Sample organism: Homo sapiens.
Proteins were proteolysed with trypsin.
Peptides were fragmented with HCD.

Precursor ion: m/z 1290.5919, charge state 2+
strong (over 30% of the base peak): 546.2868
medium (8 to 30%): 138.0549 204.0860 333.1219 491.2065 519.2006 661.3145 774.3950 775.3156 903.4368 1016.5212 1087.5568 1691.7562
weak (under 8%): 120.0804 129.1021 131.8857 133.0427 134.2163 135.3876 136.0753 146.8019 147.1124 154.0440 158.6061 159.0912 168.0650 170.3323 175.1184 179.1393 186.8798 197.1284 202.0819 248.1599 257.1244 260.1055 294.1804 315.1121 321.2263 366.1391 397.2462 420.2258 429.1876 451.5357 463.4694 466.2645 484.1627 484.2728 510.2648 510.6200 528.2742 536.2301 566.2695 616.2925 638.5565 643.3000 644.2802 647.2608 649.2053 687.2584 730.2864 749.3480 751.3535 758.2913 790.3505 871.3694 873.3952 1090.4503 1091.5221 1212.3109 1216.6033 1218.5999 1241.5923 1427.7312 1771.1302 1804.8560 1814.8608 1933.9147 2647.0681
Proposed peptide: MSNWQGAIDSC(cam)LEALELDPSNTK as its M+1 isotope (0.90)
Modified residues: carbamidomethylation on C11
Chemical formula: C108H171N29O40S2
Explained intensity: 61%
Bond coverage: 14 of 22
Species: Homo sapiens
Observed mass: 2579.169 Da (M+1 peak)
Order not fixed by the main ion series: M1-N3, G6-A7, I8-S10, C11-L12, P19-N21
Interpreted peaks: 129.1021 is y1-18; 133.0427 is C(cam) immonium; 147.1124 is y1; 159.0912 is W immonium; 202.0819 is internal SN; 248.1599 is y2; 257.1244 is internal QGA; 315.1121 is b3-18; 333.1219 is b3; 429.1876 is internal NWQ; 491.2065 is a4; 519.2006 is b4; 528.2742 is y5-18; 546.2868 is y5; 643.3000 is y6-18; 644.2802 is y6-17; 647.2608 is b5; 661.3145 is y6; 687.2584 is b6-17; 758.2913 is b7-17; 774.3950 is y7; 775.3156 is b7; 871.3694 is b8-17; 903.4368 is y8; 1016.5212 is y9; 1087.5568 is y10; 1090.4503 is b10; 1216.6033 is y11; 1804.8560 is y16